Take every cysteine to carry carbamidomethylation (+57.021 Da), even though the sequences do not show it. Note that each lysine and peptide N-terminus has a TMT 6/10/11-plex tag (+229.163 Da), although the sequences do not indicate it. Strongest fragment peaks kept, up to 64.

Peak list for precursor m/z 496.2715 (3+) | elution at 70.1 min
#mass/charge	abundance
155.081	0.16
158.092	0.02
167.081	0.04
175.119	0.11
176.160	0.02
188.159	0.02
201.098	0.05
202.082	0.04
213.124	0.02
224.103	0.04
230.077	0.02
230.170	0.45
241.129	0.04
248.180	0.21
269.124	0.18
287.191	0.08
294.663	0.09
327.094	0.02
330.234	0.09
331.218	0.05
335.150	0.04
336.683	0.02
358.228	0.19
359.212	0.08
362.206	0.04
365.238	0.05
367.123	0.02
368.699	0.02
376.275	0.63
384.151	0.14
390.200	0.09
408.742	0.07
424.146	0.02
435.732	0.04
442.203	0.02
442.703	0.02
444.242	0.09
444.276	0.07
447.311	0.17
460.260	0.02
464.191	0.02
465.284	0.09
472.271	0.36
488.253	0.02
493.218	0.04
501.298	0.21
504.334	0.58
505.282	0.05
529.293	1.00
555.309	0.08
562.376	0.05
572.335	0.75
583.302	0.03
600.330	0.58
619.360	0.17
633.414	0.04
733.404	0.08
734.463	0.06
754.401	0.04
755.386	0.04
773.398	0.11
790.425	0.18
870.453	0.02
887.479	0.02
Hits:
- GANGAPGNDGAK, confident, 99%
Calculated monoisotopic mass: 1485.7941 Da
Share of listed intensity explained: 79%
Protein: Collagen alpha-1(I) chain (COL1A1, P02452)
Position in protein: 698-709
Measured neutral mass: 1485.793 Da
Order not shown by the fragments: none
Peaks accounted for: 155.08 [internal-PG] | 202.08 [internal-ND-CO] | 230.08 [internal-ND] | 230.17 [whole tag] | 269.12 [internal-PGN] | 287.19 [b1] | 330.23 [a2] | 358.23 [b2] | 376.28 [y1] | 384.15 [internal-PGND] | 435.73 [y7-NH3 2+] | 444.24 [y7 2+] | 444.28 [a3] | 447.31 [y2] | 472.27 [b3] | 501.30 [a4] | 504.33 [y3] | 529.29 [b4] | 572.34 [a5] | 583.30 [b5-NH3] | 600.33 [b5] | 619.36 [y4] | 733.40 [y5] | 754.40 [b7] | 773.40 [y6-NH3] | 790.43 [y6] | 870.45 [y7-NH3] | 887.48 [y7]

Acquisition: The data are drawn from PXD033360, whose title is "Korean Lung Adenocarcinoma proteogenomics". The material is from Homo sapiens. The sample: material: lung tissue; clinical group: never-smoker lung adenocarcinoma without EGFR or ALK alteration; extract: tryptic peptides, high-pH reversed-phase fraction, global proteome; fraction: 6. The protease used was trypsin. Setup: Q Exactive, HCD.